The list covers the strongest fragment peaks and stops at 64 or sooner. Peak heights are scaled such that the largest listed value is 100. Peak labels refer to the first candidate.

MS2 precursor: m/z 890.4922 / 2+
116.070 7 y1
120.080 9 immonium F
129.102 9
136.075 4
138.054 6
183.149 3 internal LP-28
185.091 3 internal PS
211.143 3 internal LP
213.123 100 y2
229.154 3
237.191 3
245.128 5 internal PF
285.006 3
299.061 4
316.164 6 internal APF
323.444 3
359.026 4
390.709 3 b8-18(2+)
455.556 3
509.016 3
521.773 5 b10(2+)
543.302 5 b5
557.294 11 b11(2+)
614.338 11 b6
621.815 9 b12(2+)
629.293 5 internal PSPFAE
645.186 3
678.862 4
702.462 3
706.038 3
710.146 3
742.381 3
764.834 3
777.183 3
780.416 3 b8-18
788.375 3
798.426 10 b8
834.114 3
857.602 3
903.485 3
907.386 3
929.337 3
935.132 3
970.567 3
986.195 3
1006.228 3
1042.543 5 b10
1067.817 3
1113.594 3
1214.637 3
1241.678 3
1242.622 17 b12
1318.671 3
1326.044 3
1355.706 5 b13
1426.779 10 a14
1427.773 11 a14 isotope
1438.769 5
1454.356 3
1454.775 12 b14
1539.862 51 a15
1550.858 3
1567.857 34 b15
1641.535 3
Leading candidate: RAPFAAPSPFAELVLPP
Estimated confidence: secure, 99%
Modifications: none; Precursor error: -1.2 ppm; Share of listed intensity explained: 73%; Bonds covered: 10 of 16; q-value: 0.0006; Source protein: Thymidine phosphorylase (TYMP, P19971); Taxon: Homo sapiens

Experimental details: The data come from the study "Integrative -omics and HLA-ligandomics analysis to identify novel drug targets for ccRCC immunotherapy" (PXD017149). In terms of species, the sample is from Homo sapiens. Experimental condition: material: tumor tissue; clinical group: clear cell renal cell carcinoma; extract: HLA class II peptides (Tü39 and L243 immunoprecipitation). The spectra come from peptides that were not subjected to protease digestion. The spectra come from LTQ Orbitrap, and fragmentation was by HCD.